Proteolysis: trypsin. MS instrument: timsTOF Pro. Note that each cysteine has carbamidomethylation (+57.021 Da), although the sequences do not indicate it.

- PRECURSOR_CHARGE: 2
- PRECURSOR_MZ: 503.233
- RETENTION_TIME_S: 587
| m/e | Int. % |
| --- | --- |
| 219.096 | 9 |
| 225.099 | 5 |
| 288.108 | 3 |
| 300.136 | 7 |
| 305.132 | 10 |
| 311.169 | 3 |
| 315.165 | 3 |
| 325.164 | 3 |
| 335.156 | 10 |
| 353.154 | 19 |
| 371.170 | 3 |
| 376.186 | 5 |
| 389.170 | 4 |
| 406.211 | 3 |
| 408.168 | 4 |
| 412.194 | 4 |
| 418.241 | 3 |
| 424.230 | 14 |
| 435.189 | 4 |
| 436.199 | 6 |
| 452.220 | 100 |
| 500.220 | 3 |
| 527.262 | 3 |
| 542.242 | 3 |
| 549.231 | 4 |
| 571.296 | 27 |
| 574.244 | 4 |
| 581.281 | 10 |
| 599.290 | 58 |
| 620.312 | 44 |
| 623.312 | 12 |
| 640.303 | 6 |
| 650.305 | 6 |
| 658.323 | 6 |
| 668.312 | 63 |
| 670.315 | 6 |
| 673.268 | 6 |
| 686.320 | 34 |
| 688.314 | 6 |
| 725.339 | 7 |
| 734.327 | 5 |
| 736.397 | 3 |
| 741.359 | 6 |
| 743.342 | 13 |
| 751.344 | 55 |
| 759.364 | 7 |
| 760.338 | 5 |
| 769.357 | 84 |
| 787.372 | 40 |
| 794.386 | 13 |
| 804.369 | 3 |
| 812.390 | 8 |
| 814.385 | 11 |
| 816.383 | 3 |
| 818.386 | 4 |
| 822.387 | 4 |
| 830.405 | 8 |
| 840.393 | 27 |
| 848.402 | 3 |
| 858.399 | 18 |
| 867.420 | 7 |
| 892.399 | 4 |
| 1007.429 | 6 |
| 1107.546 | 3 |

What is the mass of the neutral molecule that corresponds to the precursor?
Using (m/z − 1.00728) × 2, the mass is 1004.451 Da.

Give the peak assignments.
219.10 y(2)+ +AE; 225.10 b(2)+ +HS; 353.15 b(3)+ +Q; 452.22 b(4)+ +V; 599.29 b(5)+ +F; 686.32 b(6)+ +S; 787.37 b(7)+ +T; 858.40 b(8)+ +A; 389.17 y(4)-H2O+; 435.19 b(4)-NH3+; 581.28 b(5)-H2O+; 668.31 b(6)-H2O+; 335.16 b(6)-NH3++; 769.36 b(7)-H2O+; 840.39 b(8)-H2O+; 325.16 a(3)+; 424.23 a(4)+; 571.30 a(5)+; 658.32 a(6)+; 830.41 a(8)+; 315.17 internal-SQV

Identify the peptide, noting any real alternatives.
HSQVFSTAE
Posterior probability: 0.99

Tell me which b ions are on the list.
b2, b3, b4, b5, b6, b7 and b8.

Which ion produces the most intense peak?
m/z 452.220 is assigned as b(4)+, that is, the first 4 residues (HSQV), charge 1+.

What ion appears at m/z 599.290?
m/z 599.290 is due to b(5)+, that is, the first 5 residues (HSQVF), charge 1+.